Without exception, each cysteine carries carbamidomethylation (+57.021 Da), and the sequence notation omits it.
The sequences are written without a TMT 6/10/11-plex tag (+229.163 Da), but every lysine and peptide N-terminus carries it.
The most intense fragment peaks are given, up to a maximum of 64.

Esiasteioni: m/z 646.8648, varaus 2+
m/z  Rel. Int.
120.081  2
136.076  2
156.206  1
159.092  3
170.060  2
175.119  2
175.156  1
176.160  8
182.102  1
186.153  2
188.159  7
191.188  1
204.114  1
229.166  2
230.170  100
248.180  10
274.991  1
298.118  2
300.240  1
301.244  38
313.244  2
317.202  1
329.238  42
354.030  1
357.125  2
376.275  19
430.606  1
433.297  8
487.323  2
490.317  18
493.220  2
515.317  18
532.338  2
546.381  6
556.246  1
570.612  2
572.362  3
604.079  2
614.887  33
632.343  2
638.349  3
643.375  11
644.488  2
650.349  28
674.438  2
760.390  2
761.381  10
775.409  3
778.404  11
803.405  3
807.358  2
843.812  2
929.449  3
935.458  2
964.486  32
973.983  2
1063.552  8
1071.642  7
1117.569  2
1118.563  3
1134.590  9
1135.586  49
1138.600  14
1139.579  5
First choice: VWQCGGK - 99%
PTMs: only the fixed ones; Chemical formula: C52[13C]8H95N13[15N]2O14S; Intensity explained: 61%; Backbone bonds with an ion: 6 of 6; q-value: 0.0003; Precursor neutral mass: 1291.715 Da; Order not fixed by the main ion series: none
Assigned peaks:
159.092,imm. W
230.170,intact tag
301.244,a1
329.238,b1
376.275,y1
433.297,y2
487.323,a2
490.317,y3
515.317,b2
638.349,prec-NH3²⁺
643.375,b3
650.349,y4
761.381,y5-NH3
775.409,a4
778.404,y5
803.405,b4
964.486,y6

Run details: Source organism: Homo sapiens. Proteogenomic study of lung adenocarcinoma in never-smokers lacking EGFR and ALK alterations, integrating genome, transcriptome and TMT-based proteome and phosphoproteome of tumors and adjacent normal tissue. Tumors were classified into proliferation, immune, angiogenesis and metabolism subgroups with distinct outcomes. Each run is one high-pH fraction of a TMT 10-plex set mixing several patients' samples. Digestion enzyme: trypsin. Instrument: Q Exactive, HCD.